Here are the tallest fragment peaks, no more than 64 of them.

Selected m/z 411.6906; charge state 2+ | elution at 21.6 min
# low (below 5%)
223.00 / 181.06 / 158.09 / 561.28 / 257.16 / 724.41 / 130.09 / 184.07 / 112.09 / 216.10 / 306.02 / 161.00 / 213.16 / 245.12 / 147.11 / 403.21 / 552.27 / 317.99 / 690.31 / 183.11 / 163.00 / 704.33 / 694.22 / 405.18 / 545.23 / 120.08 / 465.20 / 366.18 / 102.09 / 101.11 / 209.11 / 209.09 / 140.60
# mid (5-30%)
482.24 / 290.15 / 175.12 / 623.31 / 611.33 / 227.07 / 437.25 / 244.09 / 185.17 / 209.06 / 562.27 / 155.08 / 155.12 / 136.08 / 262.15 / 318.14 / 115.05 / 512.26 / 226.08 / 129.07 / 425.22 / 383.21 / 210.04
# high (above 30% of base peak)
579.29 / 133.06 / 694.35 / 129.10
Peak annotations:
579.29	y5
482.24	y4
290.15	y5^2+
175.12	y1
227.07	b2-17
244.09	b2
562.27	y5-17
155.08	internal-PG
136.08	immonium Y
262.15	y2
318.14	internal-PGY
226.08	b2-18
425.22	y3
158.09	y1-17
561.28	y5-18
112.09	immonium R-17
216.10	a2
245.12	y2-17
405.18	internal-PGYS
Proposed peptide: DQPGYSR (secure)
Modified residues: none; Formula: C34H51N11O13; Calculated monoisotopic mass: 821.3668 Da; Precursor error: -0.2 ppm; Intensity explained: 47%; Backbone bonds with an ion: 5 of 6; From protein: C-type mannose receptor 2 (MRC2, Q9UBG0); Protein positions: 609-615; Precursor neutral mass: 821.367 Da
Probable co-eluting peptide: KAADYVR (2+), giving y3 437.25, y4 552.27, y5 623.31, y6 694.35

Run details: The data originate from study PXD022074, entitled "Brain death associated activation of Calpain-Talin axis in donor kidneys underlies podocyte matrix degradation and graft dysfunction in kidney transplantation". Source organism: Homo sapiens. Recorded for this sample: run type: fraction series; material: kidney cortex biopsy, pooled; fraction: gel slice 05. Enzyme used for proteolysis: trypsin. Tandem mass spectra were obtained on Q Exactive HF.